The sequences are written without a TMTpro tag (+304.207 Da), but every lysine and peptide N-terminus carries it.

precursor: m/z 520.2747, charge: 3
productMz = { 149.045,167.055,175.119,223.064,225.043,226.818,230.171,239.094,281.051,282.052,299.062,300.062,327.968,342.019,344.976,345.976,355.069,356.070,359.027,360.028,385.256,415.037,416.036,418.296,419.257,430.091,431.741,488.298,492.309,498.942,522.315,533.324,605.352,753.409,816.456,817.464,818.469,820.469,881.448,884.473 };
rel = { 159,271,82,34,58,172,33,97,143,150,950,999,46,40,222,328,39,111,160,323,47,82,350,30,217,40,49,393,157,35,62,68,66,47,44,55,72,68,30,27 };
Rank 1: LDYGHM(ox)HPIR
Posterior probability: 0.90
Alternative assignments: none
PTMs: oxidation on M6
Precursor error: -1.5 ppm
Intensity explained: 7%
Backbone bonds with an ion: 6 of 9
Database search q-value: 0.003
Protein: ABC-type dipeptide transport system, ATPase component (dppD, Q6MNM5)
Order not shown by the fragments: Y3-G4, H5-M6, P8-I9
Peak assignments: 175.119 = y1; 385.256 = y3; 418.296 = b1; 498.942 = prec-CH4SO^3+; 522.315 = y4; 533.324 = b2; 605.352 = y5-CH4SO; 753.409 = b4

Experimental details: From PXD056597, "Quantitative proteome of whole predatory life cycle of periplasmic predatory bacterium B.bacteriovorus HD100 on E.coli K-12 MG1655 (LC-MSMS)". Taxon: Bdellovibrio bacteriovorus HD100. Experimental condition: strain: HD100 and K-12 MG1655; material: cell pellet; genotype: wild type; medium: Ca/HEPES buffer. The proteins were cleaved with trypsin. Acquired on Orbitrap Fusion Lumos.